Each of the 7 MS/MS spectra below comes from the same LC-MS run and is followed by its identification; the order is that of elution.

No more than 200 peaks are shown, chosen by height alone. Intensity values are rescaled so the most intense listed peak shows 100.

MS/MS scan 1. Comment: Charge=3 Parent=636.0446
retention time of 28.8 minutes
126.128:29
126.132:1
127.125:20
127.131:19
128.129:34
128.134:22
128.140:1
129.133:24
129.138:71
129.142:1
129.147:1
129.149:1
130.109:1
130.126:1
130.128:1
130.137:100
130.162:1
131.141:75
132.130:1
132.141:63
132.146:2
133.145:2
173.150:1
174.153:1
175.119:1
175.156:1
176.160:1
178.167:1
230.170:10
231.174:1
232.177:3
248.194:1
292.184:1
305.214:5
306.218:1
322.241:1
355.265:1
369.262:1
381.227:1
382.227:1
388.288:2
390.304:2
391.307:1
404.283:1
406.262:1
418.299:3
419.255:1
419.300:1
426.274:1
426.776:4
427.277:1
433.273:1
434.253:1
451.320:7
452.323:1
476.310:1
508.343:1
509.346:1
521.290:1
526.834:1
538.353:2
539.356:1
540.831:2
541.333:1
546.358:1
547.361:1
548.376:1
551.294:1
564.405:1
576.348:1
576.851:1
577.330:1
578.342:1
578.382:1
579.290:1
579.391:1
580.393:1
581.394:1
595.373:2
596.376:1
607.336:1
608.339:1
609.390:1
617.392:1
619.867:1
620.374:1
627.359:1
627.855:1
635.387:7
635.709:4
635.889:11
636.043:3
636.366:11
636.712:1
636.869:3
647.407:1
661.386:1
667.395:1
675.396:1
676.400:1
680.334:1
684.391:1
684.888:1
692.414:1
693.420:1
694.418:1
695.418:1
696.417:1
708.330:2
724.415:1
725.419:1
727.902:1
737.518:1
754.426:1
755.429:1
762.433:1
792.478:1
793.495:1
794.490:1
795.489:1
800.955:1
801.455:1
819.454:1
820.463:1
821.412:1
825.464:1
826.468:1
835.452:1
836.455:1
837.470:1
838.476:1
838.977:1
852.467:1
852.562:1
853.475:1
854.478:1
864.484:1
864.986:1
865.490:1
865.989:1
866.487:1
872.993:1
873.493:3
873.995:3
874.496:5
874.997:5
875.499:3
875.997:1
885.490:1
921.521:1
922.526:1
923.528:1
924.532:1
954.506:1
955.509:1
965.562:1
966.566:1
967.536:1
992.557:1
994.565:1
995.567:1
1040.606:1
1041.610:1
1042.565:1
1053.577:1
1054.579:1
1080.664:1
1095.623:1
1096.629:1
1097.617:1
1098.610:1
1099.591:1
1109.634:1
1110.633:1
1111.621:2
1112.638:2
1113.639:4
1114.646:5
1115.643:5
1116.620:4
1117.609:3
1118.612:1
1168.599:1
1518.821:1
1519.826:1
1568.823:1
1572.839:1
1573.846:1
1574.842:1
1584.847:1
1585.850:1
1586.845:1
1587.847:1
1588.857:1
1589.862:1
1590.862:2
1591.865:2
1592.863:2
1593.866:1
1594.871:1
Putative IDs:
* [TMTpro]-K[TMTpro]DVEASESK[TMTpro] picked at isotope +1, very high, 99%
Monoisotopic mass: 1904.1036 Da
Cleavages seen: 8 of 8
Stretches of unproven order: none
Peaks accounted for: 130.137 reporter, 131.141 reporter, 129.138 reporter, 132.141 reporter, 128.129 reporter, 126.128 reporter, 129.133 reporter, 128.134 reporter, 127.125 reporter, 127.131 reporter, 451.320 y(1), 305.214 cleaved tag, 426.776 b(2)++, 635.709 p+++, 636.043 p+++ 13C, 538.353 y(2), 540.831 b(4)++, 132.146 reporter, 133.145 reporter, 825.464 y(5), 754.426 y(4), 129.142 reporter, 427.277 b(2)++ 13C, 452.323 y(1) 13C, 667.395 y(3), 476.310 b(3)++, 1053.577 y(7), 541.333 b(4)++ 13C, 576.348 b(5)++, 954.506 y(6), 369.262 b(1)++, 130.128 reporter, 1168.599 y(8), 128.140 reporter, 755.429 y(4) 13C, 684.391 b(7)++, 306.218 cleaved tag 13C, 619.867 b(6)++, 539.356 y(2) 13C, 826.468 y(5) 13C, 727.902 b(8)++, 126.132 reporter, 1054.579 y(7) 13C, 576.851 b(5)++ 13C, 684.888 b(7)++ 13C, 1080.664 b(4), 737.518 b(1), 955.509 y(6) 13C, 620.374 b(6)++ 13C

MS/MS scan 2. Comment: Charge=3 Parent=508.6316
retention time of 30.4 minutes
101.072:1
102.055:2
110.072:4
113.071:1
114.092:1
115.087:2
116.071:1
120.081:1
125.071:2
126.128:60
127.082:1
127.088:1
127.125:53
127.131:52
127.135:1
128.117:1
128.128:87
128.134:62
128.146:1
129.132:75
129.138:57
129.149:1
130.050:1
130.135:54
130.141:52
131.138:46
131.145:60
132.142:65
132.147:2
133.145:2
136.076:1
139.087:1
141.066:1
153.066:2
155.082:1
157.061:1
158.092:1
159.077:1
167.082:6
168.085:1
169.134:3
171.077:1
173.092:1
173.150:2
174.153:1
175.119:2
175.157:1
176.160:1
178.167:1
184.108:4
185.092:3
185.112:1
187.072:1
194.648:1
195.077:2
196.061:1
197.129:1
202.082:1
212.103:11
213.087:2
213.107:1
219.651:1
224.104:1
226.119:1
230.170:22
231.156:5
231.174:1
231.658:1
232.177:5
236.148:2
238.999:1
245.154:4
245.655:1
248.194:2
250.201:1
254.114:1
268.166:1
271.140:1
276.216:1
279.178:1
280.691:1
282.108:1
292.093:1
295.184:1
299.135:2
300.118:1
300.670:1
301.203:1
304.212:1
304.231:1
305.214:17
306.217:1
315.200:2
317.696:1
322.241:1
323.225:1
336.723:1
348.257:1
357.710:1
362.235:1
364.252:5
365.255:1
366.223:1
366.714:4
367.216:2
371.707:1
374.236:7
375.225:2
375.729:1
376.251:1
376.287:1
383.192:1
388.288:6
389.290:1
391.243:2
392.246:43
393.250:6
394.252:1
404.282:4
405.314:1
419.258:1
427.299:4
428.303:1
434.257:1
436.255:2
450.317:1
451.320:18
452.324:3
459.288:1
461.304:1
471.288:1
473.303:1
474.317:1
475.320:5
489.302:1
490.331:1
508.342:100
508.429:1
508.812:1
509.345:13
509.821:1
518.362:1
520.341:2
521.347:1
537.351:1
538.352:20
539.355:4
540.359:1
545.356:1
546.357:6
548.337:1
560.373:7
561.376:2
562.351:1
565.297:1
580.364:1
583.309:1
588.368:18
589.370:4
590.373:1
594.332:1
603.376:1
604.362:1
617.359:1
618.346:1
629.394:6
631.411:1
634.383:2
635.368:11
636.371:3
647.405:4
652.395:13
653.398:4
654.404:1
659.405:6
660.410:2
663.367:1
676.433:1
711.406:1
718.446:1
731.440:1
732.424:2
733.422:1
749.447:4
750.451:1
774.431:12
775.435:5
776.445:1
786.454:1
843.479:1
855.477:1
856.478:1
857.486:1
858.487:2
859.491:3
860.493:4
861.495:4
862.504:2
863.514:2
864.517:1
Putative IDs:
* [TMTpro]-SPVADPNSK[TMTpro] picked at isotope +1, very high, 99%
Monoisotopic mass: 1521.8648 Da
Cleavages seen: 8 of 8
Stretches of unproven order: none
Peaks accounted for: 128.128 reporter, 129.132 reporter, 132.142 reporter, 128.134 reporter, 131.145 reporter, 126.128 reporter, 129.138 reporter, 130.135 reporter, 127.125 reporter, 127.131 reporter, 130.141 reporter, 131.138 reporter, 392.246 b(1), 538.352 y(2), 451.320 y(1), 588.368 b(3), 305.214 cleaved tag, 652.395 y(3), 774.431 b(5), 212.103 internal-PN, 635.368 y(3)-NH3, 560.373 a(3), 393.250 b(1) 13C, 659.405 b(4), 364.252 a(1), 775.435 b(5) 13C, 749.447 y(4), 539.355 y(2) 13C, 366.714 y(4)-NH3++, 589.370 b(3) 13C, 653.398 y(3) 13C, 184.108 internal-PN-CO, 452.324 y(1) 13C, 185.092 internal-DP-CO, 636.371 y(3)-NH3 13C, 169.134 internal-PV-CO, 375.225 y(4)++, 634.383 y(3)-H2O, 732.424 y(4)-NH3, 520.341 y(2)-H2O, 213.087 internal-DP, 367.216 y(4)-NH3++ 13C, 561.376 a(3) 13C, 132.147 reporter, 299.135 internal-PNS, 660.410 b(4) 13C, 133.145 reporter, 306.217 cleaved tag 13C, 383.192 internal-PVAD, 197.129 internal-PV, 366.223 y(4)-H2O++, 750.451 y(4) 13C, 375.729 y(4)++ 13C, 213.107 internal-PN 13C, 317.696 y(3)-H2O++, 202.082 internal-NS, 489.302 b(2), 187.072 internal-AD, 127.135 reporter, 733.422 y(4)-NH3 13C, 631.411 a(4), 776.445 b(5) 13C2, 159.077 internal-AD-CO, 394.252 b(1) 13C2, 731.440 y(4)-H2O, 471.288 b(2)-H2O, 590.373 b(3) 13C2, 540.359 y(2) 13C2, 521.347 y(2)-H2O 13C, 654.404 y(3) 13C2, 268.166 internal-PVA, 365.255 a(1) 13C, 461.304 a(2), 185.112 internal-PN-CO 13C

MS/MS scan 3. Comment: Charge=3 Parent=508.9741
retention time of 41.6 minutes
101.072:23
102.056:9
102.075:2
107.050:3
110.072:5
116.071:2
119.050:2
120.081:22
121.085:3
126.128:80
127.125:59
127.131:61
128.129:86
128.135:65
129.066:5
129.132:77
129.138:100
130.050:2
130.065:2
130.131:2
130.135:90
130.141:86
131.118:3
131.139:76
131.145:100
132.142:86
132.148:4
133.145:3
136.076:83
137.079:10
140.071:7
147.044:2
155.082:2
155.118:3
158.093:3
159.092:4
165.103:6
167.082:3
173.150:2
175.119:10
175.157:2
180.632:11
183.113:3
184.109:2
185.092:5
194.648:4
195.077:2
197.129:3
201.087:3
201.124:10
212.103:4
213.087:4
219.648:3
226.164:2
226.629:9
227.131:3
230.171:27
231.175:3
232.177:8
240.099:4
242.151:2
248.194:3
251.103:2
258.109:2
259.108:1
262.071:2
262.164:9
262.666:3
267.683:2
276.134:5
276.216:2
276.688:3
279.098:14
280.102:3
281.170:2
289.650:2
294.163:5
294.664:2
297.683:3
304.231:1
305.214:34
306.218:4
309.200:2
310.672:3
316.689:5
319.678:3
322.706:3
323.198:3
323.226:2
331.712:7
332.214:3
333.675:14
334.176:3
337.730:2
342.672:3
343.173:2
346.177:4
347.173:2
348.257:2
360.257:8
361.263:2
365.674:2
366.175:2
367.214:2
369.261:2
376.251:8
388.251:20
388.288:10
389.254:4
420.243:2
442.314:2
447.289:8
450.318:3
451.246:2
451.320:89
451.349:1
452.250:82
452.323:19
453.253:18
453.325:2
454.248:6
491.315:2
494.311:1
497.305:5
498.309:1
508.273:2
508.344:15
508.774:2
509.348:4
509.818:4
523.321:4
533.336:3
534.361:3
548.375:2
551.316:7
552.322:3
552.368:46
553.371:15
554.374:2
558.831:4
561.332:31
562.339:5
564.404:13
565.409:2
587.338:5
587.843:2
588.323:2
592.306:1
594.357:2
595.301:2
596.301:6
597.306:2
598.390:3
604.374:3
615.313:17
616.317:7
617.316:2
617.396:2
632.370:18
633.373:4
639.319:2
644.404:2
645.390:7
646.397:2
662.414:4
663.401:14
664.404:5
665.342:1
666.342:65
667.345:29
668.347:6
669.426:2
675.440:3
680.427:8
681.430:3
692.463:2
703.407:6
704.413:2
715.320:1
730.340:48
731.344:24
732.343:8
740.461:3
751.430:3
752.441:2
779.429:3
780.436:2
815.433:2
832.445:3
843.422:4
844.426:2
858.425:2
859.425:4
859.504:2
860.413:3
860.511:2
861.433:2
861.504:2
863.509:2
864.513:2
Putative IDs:
* [TMTpro]-AANAAEQLK[TMTpro] picked at isotope +1, very high, 99%
Monoisotopic mass: 1522.8964 Da
Cleavages seen: 8 of 8
Stretches of unproven order: none
Peaks accounted for: 129.138 reporter, 131.145 reporter, 130.135 reporter, 451.320 y(1), 128.129 reporter, 130.141 reporter, 132.142 reporter, 126.128 reporter, 129.132 reporter, 131.139 reporter, 128.135 reporter, 127.131 reporter, 127.125 reporter, 305.214 cleaved tag, 561.332 b(3), 101.072 imm(Q), 452.323 y(1) 13C, 632.370 b(4), 564.404 y(2), 102.056 imm(E), 376.251 b(1), 447.289 b(2), 703.407 b(5), 562.339 b(3) 13C, 633.373 b(4) 13C, 132.148 reporter, 306.218 cleaved tag 13C, 604.374 a(4), 832.445 b(6), 133.145 reporter, 675.440 y(3)-NH3, 533.336 a(3), 565.409 y(2) 13C, 692.463 y(3), 348.257 a(1), 453.325 y(1) 13C2, 704.413 b(5) 13C, 226.164 y(1)++, 102.075 imm(Q) 13C, 130.131 reporter

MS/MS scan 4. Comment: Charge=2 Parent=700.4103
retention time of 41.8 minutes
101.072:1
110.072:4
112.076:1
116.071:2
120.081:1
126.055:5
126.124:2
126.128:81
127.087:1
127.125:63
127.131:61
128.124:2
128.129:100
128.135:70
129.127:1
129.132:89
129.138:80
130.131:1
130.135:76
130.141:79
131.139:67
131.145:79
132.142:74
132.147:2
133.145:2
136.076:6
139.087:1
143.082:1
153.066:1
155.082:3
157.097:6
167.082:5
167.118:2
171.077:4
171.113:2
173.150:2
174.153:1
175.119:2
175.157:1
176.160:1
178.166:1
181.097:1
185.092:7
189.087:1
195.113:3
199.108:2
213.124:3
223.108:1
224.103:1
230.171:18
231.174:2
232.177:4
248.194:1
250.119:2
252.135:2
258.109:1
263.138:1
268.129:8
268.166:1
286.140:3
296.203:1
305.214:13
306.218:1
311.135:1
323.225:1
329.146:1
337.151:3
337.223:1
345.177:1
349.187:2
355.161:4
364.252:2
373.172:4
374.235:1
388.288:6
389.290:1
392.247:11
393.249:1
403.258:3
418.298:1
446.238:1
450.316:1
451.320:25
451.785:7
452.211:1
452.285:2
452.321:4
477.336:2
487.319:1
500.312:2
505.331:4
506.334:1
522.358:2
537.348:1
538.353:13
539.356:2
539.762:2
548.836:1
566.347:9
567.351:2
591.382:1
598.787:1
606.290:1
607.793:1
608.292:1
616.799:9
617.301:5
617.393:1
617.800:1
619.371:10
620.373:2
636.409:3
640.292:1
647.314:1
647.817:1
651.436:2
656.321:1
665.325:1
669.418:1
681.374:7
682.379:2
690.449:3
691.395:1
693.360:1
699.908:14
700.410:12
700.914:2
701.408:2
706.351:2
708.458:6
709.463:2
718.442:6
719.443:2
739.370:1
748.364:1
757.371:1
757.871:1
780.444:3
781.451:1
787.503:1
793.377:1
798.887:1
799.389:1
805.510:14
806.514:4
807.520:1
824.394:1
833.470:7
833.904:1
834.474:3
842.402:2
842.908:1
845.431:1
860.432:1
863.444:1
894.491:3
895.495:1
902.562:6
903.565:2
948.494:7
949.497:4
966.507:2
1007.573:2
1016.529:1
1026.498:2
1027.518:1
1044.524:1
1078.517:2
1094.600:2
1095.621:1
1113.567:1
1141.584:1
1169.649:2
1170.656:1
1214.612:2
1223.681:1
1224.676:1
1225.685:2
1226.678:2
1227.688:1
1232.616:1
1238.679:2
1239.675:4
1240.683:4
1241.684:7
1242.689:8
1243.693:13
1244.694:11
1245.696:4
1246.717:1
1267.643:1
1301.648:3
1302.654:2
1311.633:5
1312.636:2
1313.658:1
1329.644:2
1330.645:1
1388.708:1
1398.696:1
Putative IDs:
* [TMTpro]-SLNVDDK[TMTpro] picked at isotope +1, very high, 99%
Monoisotopic mass: 1397.8011 Da
Cleavages seen: 6 of 6
Stretches of unproven order: none
Peaks accounted for: 128.129 reporter, 129.132 reporter, 126.128 reporter, 129.138 reporter, 130.141 reporter, 131.145 reporter, 130.135 reporter, 132.142 reporter, 128.135 reporter, 131.139 reporter, 127.125 reporter, 127.131 reporter, 451.320 y(1), 699.908 p++, 305.214 cleaved tag, 700.410 p++ 13C, 392.247 b(1), 619.371 b(3), 566.347 y(2), 833.470 b(5), 948.494 b(6), 681.374 y(3), 718.442 b(4), 505.331 b(2), 949.497 b(6) 13C, 894.491 y(5), 690.449 a(4), 834.474 b(5) 13C, 780.444 y(4), 620.373 b(3) 13C, 132.147 reporter, 133.145 reporter, 567.351 y(2) 13C, 128.124 reporter, 1007.573 y(6), 364.252 a(1), 477.336 a(2), 719.443 b(4) 13C, 700.914 p++ 13C2, 682.379 y(3) 13C, 126.124 reporter, 591.382 a(3), 130.131 reporter, 393.249 b(1) 13C, 129.127 reporter, 306.218 cleaved tag 13C, 895.495 y(5) 13C, 329.146 internal-NVD, 506.334 b(2) 13C, 781.451 y(4) 13C, 487.319 b(2)-H2O, 691.395 p-NH3++

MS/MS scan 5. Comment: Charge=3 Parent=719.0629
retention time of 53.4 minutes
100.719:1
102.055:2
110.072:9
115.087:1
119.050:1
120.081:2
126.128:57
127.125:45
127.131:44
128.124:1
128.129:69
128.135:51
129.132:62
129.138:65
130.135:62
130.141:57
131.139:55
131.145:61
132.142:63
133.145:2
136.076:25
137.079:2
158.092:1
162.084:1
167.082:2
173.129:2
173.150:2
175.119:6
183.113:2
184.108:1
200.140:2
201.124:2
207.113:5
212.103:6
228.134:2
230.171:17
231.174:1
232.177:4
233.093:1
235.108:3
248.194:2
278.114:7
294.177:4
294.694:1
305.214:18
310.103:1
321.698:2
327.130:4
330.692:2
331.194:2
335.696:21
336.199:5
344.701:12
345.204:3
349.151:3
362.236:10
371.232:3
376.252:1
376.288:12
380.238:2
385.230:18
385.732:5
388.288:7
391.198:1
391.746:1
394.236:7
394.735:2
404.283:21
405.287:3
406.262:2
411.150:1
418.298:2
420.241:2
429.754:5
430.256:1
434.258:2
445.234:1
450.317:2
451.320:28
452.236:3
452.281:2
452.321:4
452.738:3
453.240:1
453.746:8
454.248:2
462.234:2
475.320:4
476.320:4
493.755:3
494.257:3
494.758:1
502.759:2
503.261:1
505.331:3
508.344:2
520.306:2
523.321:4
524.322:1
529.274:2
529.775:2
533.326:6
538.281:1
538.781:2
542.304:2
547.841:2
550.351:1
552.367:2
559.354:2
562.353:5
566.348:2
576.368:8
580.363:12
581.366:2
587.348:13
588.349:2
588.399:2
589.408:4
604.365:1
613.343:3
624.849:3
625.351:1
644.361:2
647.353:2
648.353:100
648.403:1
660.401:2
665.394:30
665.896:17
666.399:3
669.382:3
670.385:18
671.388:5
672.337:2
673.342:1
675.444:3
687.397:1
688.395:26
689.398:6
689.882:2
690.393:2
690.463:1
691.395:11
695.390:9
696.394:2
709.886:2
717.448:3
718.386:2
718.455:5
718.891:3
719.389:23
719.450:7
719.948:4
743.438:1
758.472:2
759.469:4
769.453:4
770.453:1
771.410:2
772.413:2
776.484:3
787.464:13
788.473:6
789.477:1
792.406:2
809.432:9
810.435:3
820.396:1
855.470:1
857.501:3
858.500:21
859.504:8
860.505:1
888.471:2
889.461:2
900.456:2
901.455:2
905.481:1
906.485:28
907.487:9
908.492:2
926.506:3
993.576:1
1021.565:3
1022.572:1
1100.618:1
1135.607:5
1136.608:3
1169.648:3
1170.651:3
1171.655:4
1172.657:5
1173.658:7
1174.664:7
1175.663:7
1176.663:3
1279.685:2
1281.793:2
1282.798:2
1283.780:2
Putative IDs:
* [TMTpro]-GPQTVAYNLPNDEK[TMTpro] picked at isotope +1, very high, 99%
Monoisotopic mass: 2153.1614 Da
Cleavages seen: 12 of 13
Stretches of unproven order: P2-Q3
Peaks accounted for: 128.129 reporter, 129.138 reporter, 132.142 reporter, 129.132 reporter, 130.135 reporter, 131.145 reporter, 130.141 reporter, 126.128 reporter, 131.139 reporter, 128.135 reporter, 127.125 reporter, 127.131 reporter, 906.485 y(5), 451.320 y(1), 688.395 b(4), 136.076 imm(Y), 858.500 b(6), 305.214 cleaved tag, 670.385 b(4)-H2O, 587.348 b(3), 787.464 b(5), 580.363 y(2), 362.236 b(1), 907.487 y(5) 13C, 809.432 y(4), 695.390 y(3), 859.504 b(6) 13C, 453.746 y(5)++, 689.398 b(4) 13C, 788.473 b(5) 13C, 1135.607 b(8), 562.353 y(2)-H2O, 671.388 b(4)-H2O 13C, 327.130 internal-PND, 769.453 b(5)-H2O, 759.469 a(5), 452.321 y(1) 13C, 1021.565 b(7), 1136.608 b(8) 13C, 349.151 internal-AYN, 810.435 y(4) 13C, 581.366 y(2) 13C, 696.394 y(3) 13C, 454.248 y(5)++ 13C, 660.401 a(4), 792.406 y(4)-NH3, 137.079 imm(Y) 13C, 102.055 imm(E), 908.492 y(5) 13C2, 559.354 a(3), 588.349 b(3) 13C, 889.461 y(5)-NH3, 133.145 reporter, 888.471 y(5)-H2O, 462.234 internal-AYNL, 789.477 b(5) 13C2, 445.234 y(5)-NH3++, 860.505 b(6) 13C2, 128.124 reporter, 1022.572 b(7) 13C, 770.453 b(5)-H2O 13C, 993.576 a(7), 391.198 internal-YNL

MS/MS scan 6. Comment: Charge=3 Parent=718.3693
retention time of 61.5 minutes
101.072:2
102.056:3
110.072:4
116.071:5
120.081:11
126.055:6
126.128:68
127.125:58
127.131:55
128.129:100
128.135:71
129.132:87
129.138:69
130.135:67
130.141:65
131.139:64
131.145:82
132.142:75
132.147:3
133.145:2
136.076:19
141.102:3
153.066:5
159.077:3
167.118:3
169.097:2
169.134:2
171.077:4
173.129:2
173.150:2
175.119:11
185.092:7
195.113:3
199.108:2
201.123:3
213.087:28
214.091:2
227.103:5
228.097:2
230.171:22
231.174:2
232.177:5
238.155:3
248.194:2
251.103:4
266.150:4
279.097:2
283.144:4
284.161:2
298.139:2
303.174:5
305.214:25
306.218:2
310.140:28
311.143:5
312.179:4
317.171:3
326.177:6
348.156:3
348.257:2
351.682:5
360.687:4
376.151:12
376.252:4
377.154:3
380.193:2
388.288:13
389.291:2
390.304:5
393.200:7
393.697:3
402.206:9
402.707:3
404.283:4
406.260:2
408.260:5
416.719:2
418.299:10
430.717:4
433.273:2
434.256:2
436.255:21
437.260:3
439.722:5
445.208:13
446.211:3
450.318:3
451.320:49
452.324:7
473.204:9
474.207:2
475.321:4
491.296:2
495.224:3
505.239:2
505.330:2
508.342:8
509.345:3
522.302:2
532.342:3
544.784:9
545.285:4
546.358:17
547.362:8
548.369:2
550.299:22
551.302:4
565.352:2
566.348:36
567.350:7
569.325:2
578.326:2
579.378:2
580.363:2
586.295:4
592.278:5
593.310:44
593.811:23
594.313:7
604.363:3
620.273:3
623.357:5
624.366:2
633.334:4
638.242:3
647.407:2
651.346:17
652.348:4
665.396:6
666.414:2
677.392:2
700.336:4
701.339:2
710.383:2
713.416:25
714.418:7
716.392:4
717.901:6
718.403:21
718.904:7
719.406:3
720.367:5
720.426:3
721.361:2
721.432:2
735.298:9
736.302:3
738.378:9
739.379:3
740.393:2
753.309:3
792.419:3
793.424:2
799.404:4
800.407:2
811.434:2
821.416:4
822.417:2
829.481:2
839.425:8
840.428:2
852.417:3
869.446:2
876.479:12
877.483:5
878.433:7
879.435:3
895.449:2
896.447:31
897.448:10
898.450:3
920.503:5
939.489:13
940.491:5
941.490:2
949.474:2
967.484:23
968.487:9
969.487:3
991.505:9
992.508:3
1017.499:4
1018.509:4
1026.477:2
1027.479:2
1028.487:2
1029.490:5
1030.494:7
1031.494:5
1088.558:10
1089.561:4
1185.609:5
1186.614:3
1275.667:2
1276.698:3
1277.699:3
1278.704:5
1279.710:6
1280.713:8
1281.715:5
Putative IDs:
* [TMTpro]-MNTSTGAPPDYFDK[TMTpro] picked at isotope +1, very high, 99%
Monoisotopic mass: 2151.0804 Da
Cleavages seen: 13 of 13
Stretches of unproven order: none
Peaks accounted for: 128.129 reporter, 129.132 reporter, 131.145 reporter, 132.142 reporter, 128.135 reporter, 129.138 reporter, 126.128 reporter, 130.135 reporter, 130.141 reporter, 131.139 reporter, 127.125 reporter, 127.131 reporter, 451.320 y(1), 593.310 y(7)++, 566.348 y(2), 896.447 b(6), 310.140 internal-PPD, 213.087 internal-PD, 713.416 y(3), 305.214 cleaved tag, 967.484 b(7), 593.811 y(7)++ 13C, 550.299 b(2), 436.255 b(1), 136.076 imm(Y), 651.346 b(3), 939.489 a(7), 376.151 internal-PDY, 876.479 y(4), 120.081 imm(F), 897.448 b(6) 13C, 1088.558 y(6), 473.204 internal-PPDY, 968.487 b(7) 13C, 738.378 b(4), 735.298 internal-PPDYFD, 991.505 y(5), 544.784 y(6)++, 839.425 b(5), 185.092 internal-PD-CO, 452.324 y(1) 13C, 567.350 y(2) 13C, 714.418 y(3) 13C, 878.433 b(6)-H2O, 594.313 y(7)++ 13C2, 940.491 a(7) 13C, 623.357 a(3), 720.367 b(4)-H2O, 408.260 a(1), 877.483 y(4) 13C, 311.143 internal-PPD 13C, 1185.609 y(7), 1089.561 y(6) 13C, 545.285 y(6)++ 13C, 652.348 b(3) 13C, 266.150 internal-APP, 633.334 b(3)-H2O, 251.103 internal-DY-CO, 551.302 b(2) 13C, 821.416 b(5)-H2O, 159.077 internal-TG, 992.508 y(5) 13C, 736.302 internal-PPDYFD 13C, 879.435 b(6)-H2O 13C, 437.260 b(1) 13C, 195.113 internal-PP, 141.102 internal-AP-CO, 620.273 internal-PPDYF, 969.487 b(7) 13C2, 638.242 internal-PDYFD, 132.147 reporter, 1186.614 y(7) 13C, 739.379 b(4) 13C, 377.154 internal-PDY 13C, 167.118 internal-PP-CO, 898.450 b(6) 13C2, 214.091 internal-PD 13C, 840.428 b(5) 13C, 133.145 reporter, 169.097 internal-AP, 811.434 a(5), 710.383 a(4), 279.097 internal-DY, 949.474 b(7)-H2O, 522.302 a(2), 474.207 internal-PPDY 13C, 306.218 cleaved tag 13C, 941.490 a(7) 13C2, 822.417 b(5)-H2O 13C

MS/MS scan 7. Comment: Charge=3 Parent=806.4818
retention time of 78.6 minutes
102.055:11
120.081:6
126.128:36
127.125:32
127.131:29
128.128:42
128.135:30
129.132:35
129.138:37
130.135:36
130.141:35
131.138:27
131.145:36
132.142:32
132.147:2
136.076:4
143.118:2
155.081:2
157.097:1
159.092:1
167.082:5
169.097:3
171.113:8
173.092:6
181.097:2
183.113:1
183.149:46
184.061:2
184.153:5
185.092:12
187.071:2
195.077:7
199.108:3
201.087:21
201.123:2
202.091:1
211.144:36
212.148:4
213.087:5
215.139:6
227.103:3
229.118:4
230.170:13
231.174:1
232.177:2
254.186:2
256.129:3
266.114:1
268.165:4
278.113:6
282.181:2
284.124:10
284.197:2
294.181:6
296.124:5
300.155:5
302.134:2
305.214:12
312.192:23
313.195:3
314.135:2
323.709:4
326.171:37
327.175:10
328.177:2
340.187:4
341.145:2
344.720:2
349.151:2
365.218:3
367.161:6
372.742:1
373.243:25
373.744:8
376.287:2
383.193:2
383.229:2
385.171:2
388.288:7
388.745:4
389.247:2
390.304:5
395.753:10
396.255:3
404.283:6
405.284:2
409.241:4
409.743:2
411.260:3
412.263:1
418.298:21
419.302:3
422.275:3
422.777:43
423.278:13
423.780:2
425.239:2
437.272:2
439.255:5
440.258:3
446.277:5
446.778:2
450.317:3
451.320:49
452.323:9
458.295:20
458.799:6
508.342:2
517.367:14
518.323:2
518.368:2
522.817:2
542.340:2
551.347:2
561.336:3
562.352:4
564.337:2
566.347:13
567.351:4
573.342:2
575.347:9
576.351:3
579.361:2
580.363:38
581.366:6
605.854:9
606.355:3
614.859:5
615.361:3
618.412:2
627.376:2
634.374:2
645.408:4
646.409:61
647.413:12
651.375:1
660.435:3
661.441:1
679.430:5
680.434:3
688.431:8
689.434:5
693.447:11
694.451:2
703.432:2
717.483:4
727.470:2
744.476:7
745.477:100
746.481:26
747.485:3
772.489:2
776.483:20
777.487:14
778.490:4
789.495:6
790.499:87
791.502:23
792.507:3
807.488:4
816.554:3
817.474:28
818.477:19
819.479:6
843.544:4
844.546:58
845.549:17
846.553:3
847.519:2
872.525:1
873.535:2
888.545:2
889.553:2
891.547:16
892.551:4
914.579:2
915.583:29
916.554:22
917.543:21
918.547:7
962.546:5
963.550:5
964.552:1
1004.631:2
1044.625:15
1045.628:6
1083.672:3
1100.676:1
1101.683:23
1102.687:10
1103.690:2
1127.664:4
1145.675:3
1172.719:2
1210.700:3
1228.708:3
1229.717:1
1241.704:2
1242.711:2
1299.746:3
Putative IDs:
* [TMTpro]-VNGIEVPLDLVGEPLDK[TMTpro] picked at isotope +2, high, 90%
Monoisotopic mass: 2414.3918 Da
Cleavages seen: 11 of 16
Stretches of unproven order: V6-D9, L10-V11, G12-E13
Peaks accounted for: 451.320 y(1), 128.128 reporter, 129.138 reporter, 130.135 reporter, 126.128 reporter, 131.145 reporter, 129.132 reporter, 130.141 reporter, 132.142 reporter, 127.125 reporter, 128.135 reporter, 127.131 reporter, 817.474 b(5), 131.138 reporter, 776.483 y(4), 818.477 b(5) 13C, 777.487 y(4) 13C, 566.347 y(2), 305.214 cleaved tag, 102.055 imm(E), 575.347 b(3), 452.323 y(1) 13C, 688.431 b(4), 404.283 b(1), 819.479 b(5) 13C2, 689.434 b(4) 13C, 962.546 y(6), 963.550 y(6) 13C, 679.430 y(3), 567.351 y(2) 13C, 388.745 y(4)++, 778.490 y(4) 13C2, 576.351 b(3) 13C, 660.435 a(4), 680.434 y(3) 13C, 1242.711 b(9) 13C, 389.247 y(4)++ 13C, 1241.704 b(9), 518.323 b(2), 405.284 b(1) 13C, 132.147 reporter, 376.287 a(1), 964.552 y(6) 13C2, 661.441 a(4) 13C

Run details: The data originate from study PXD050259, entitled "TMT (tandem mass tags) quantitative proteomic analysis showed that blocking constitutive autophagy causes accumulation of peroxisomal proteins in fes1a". The sample derives from Arabidopsis thaliana. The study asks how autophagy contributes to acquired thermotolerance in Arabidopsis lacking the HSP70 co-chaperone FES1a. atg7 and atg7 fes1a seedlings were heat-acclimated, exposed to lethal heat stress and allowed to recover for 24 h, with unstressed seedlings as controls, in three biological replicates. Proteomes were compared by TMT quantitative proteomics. Recorded for this sample: material: seedlings; medium: MS solid medium. Cleavage enzyme: trypsin. Peptides were fragmented with HCD and the spectra were recorded on Q Exactive HF.